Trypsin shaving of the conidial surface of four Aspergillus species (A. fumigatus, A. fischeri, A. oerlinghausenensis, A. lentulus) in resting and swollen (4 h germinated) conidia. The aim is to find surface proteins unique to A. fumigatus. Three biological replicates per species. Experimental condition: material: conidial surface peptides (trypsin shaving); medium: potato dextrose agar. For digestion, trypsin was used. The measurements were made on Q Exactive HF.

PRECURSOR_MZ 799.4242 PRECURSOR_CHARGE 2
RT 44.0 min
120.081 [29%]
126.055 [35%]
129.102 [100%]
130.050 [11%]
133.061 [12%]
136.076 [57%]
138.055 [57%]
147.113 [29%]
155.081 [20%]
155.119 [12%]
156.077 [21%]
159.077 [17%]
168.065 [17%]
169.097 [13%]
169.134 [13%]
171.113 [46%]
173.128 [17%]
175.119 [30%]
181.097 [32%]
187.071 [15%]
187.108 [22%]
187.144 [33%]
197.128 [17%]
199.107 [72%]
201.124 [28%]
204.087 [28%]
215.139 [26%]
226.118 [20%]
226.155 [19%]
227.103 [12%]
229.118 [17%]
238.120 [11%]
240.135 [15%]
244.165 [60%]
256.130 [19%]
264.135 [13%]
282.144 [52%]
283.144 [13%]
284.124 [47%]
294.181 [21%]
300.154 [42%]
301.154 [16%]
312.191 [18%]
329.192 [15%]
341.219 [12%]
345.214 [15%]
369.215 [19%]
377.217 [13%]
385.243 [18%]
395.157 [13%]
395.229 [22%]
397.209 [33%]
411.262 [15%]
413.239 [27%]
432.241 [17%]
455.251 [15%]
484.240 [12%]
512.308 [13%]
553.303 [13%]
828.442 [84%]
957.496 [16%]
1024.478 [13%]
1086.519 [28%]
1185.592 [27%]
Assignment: TPTIVEEPGELSTPK
Confidence: 0.45
Runners-up: TPTIVEEPGEISTPK 0.45
Measured neutral mass: 1596.834 Da
Assigned peaks, assuming the first: 129.102 -> y1-H2O; 828.442 -> y8; 199.107 -> b2; 244.165 -> y2; 282.144 -> b3-H2O; 284.124 -> internal EPG; 171.113 -> a2; 300.154 -> b3; 397.209 -> internal PGEL; 181.097 -> b2-H2O; 147.113 -> y1; 1086.519 -> y10; 1185.592 -> y11; 413.239 -> b4; 395.229 -> b4-H2O; 294.181 -> internal PTI-H2O; 226.155 -> y2-H2O; 312.191 -> internal PTI; 385.243 -> a4; 432.241 -> y4; 957.496 -> y9; 345.214 -> y3; 411.262 -> internal PTIV; 512.308 -> b5; 484.240 -> internal PGELS